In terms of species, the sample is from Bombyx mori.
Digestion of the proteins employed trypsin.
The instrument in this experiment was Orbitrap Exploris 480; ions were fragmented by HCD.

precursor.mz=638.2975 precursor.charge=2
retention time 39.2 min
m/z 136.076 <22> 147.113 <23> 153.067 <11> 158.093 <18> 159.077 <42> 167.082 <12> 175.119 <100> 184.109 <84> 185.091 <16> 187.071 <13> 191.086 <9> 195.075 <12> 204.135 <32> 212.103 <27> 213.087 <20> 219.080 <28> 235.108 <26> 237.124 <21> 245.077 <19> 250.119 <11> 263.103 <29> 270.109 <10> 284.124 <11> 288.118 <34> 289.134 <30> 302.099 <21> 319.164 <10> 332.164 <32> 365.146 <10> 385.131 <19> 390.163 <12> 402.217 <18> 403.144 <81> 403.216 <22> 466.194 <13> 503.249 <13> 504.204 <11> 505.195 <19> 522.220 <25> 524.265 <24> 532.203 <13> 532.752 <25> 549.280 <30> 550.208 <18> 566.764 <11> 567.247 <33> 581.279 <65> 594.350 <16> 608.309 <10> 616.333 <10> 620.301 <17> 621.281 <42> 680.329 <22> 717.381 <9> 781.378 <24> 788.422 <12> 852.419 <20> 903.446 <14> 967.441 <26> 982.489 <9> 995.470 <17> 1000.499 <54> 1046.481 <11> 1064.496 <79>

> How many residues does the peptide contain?
It has 12 residues.

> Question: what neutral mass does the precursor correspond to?
M = (m/z − 1.00728) × 2 = 1274.580 Da.

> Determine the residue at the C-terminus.
Lysine, K.

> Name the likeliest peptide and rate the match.
NPPDATLTM[+15.9949]DGK (0.99)

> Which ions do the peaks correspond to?
147.113: y1 | 184.109: a2 | 195.075: b2-NH3 | 204.135: y2 | 212.103: b2 | 270.109: internal DAT-H2O | 284.124: internal PDA | 288.118: internal DAT | 319.164: y3 | 466.194: y4 | 503.249: y5-CH4SO | 532.752: y10++ | 549.280: y11-CH4SO++ | 567.247: y5 | 581.279: y11++ | 616.333: y6-CH4SO | 680.329: y6 | 717.381: y7-CH4SO | 781.378: y7 | 788.422: y8-CH4SO | 852.419: y8 | 903.446: y9-CH4SO | 967.441: y9 | 1000.499: y10-CH4SO | 1046.481: y10-H2O | 1064.496: y10

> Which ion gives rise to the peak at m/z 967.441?
The peak at m/z 967.441 is y9: the last 9 residues (DATLTMDGK), charge 1+.

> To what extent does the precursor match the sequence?
Calculation gives m/z 638.2979, hence an error of -0.6 ppm.

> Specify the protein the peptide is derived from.
Hydroxysteroid dehydrogenase-like protein 2 (732974, A0A8R2GCJ9), residues 370 to 381.